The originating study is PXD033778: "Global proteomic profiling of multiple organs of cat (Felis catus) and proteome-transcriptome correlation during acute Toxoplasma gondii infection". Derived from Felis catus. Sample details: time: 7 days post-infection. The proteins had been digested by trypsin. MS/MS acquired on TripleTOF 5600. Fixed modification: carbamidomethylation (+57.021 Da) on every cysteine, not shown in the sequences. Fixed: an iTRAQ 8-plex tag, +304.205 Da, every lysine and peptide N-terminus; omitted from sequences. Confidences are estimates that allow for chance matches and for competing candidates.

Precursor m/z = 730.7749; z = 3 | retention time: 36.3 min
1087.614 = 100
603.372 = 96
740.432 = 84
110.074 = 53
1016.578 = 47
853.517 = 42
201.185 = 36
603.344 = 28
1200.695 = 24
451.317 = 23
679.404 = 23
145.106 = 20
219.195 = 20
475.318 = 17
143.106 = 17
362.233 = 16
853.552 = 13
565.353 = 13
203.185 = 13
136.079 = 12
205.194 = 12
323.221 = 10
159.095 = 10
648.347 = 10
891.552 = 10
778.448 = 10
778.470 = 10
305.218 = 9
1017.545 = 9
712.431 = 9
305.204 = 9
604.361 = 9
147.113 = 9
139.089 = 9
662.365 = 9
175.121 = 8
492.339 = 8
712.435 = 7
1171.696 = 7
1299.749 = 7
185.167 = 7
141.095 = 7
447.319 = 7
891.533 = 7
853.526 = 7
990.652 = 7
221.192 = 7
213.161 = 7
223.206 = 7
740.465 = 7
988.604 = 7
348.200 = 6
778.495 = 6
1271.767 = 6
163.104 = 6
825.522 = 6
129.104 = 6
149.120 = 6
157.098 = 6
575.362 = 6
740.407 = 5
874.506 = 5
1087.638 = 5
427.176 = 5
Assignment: GLQHLYALVLVNNK (0.99)
PTMs: only the fixed ones | Molecular formula: C87[13C]14H168N26[15N]2O25 | Theoretical neutral mass: 2189.3146 Da | Precursor mass error: -5.3 ppm | Share of listed intensity explained: 53% | Bonds covered: 13 of 13 | Taxon: Felis catus | Residues the ladder does not order: none
Labelled peaks:
362.23 → b(1)
447.32 → a(2)
451.32 → y(1)
475.32 → b(2)
565.35 → y(2)
603.37 → b(3)
662.37 → y(3)-NH3
679.40 → y(3)
712.44 → a(4)
740.43 → b(4)
778.47 → y(4)
825.52 → a(5)
853.52 → b(5)
891.55 → y(5)
1016.58 → b(6)
1087.61 → b(7)
1200.70 → b(8)
1271.77 → a(9)
1299.75 → b(9)